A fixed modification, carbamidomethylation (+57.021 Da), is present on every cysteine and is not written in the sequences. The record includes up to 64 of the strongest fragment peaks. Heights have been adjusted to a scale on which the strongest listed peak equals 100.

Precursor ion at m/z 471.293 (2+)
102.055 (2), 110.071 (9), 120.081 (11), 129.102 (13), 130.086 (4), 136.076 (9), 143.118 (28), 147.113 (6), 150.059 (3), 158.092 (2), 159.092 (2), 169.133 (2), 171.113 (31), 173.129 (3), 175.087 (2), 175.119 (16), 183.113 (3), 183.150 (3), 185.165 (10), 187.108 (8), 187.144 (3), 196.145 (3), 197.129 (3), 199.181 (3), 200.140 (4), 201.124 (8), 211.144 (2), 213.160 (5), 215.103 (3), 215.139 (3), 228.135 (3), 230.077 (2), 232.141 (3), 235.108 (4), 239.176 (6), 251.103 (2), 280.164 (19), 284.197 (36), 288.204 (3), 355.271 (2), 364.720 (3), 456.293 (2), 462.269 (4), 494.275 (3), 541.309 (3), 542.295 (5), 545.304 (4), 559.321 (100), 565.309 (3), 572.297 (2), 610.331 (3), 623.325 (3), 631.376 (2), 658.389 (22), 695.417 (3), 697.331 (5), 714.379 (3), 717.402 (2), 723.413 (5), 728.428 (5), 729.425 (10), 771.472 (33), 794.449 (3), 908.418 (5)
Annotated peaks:
y1 175.12
y2 288.20
y4 462.27
y5 559.32
y5(2+) 280.16
y6 658.39
y7 771.47
b2 171.11
b3 284.20
y1-17 158.09
y5-18 541.31
y5-17 542.30
a2 143.12
internal VP-28 169.13
internal SL-28 173.13
internal SL-18 183.11
internal VL-28 185.17
internal VP 197.13
internal SL 201.12
internal VL 213.16
Potential peptides:
* AVLVPSSLR - 99%
Elemental formula: C42H76N12O12 | Monoisotopic mass: 940.5706 Da | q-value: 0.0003 | Taxon: Homo sapiens | Neutral mass: 940.571 Da | Order not shown by the fragments: A1-V2

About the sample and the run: Organism of origin: Homo sapiens. Flag immunoprecipitation-mass spectrometry was used to find proteins that interact with CDK4, seeking deubiquitinases that control CDK4 stability. HEK-293T cells were transfected with Flag-tagged CDK4 or an empty Flag vector and the anti-Flag pull-downs were compared. The sample: strain: HEK-293T; material: cells; genotype: Flag empty vector; treatment: anti-Flag immunoprecipitation; time: 48 h after transfection; extract: Flag M2-agarose pull-down, SDS-PAGE. Peptides were produced with trypsin as the protease. Tandem mass spectra were obtained on Orbitrap Fusion Lumos by means of HCD fragmentation.